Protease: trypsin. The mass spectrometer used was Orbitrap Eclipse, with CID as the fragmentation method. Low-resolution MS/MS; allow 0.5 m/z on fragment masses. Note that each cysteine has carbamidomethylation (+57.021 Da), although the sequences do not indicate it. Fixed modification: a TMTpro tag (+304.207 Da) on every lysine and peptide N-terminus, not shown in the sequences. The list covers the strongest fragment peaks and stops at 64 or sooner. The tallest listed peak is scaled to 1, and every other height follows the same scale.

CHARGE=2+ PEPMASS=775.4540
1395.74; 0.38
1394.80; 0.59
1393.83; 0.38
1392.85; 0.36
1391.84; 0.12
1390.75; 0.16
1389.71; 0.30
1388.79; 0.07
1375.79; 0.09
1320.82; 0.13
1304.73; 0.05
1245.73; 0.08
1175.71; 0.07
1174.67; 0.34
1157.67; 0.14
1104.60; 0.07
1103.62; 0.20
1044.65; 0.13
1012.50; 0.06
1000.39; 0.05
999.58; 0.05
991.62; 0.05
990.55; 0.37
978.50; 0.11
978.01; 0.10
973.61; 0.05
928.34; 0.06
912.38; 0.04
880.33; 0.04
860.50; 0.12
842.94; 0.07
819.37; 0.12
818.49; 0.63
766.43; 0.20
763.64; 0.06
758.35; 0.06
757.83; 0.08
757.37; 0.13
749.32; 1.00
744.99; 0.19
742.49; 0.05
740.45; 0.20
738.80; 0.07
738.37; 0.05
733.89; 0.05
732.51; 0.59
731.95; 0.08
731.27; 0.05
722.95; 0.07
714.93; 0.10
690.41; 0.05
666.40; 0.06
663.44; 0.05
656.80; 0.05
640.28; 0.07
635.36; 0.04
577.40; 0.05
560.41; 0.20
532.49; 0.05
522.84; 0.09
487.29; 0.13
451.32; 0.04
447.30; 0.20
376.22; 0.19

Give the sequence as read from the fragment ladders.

The precursor, m/z 775.4540 with charge state 2+, has neutral mass 1548.893 Da.

y series read C-terminus first; origin at water plus a proton (19.018):
y? 577.40: +558.38 = an open gap
y? 690.41: +113.01 = L/I
y? 818.49: +128.08 = Q
y? 990.55: +172.06 = possibly A + T, or D + G (order not shown)
y? 1103.62: +113.07 = L/I
y? 1174.67: +71.05 = A
Gap between the last y ion and the whole peptide (MH+): 375.23 = A with the terminal +304.21

With a proton (1.007) as the starting point, the b ladder from the N-terminus reads:
b1 376.22: +375.21 = A with the terminal +304.21
b2 447.30: +71.08 = A
b3 560.41: +113.11 = L/I
b5 732.51: +172.10 = possibly A + T, or D + G (order not shown)
b6 860.50: +127.99 = Q
b7 973.61: +113.11 = L/I
b8 1044.65: +71.04 = A
b9 1157.67: +113.02 = L/I
b10 1304.73: +147.06 = F
b11 1375.79: +71.06 = A
Beyond the last b ion, up to the whole peptide (MH+, less water): 156.10 = R

What the steps support is AAL[gap 172.10]QLALFAR; they leave the rest open. Mass does not tell L from I, so L stands for either.

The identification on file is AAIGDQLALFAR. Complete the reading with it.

GD weighs 172.048, for the gap of 172.10.
Whole peptide: calculated 1548.895 Da, measured 1548.893.

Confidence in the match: 0.99
Identified fragments: 376.22 -> b1, 447.30 -> b2, 532.49 -> a3, 560.41 -> b3, 577.40 -> y5, 690.41 -> y6, 732.51 -> b5, 766.43 -> prec-H2O++, 818.49 -> y7, 819.37 -> y7 isotope, 860.50 -> b6, 973.61 -> b7, 990.55 -> y9, 991.62 -> y9 isotope, 1044.65 -> b8, 1103.62 -> y10, 1104.60 -> y10 isotope, 1157.67 -> b9, 1174.67 -> y11, 1175.71 -> y11 isotope, 1304.73 -> b10, 1375.79 -> b11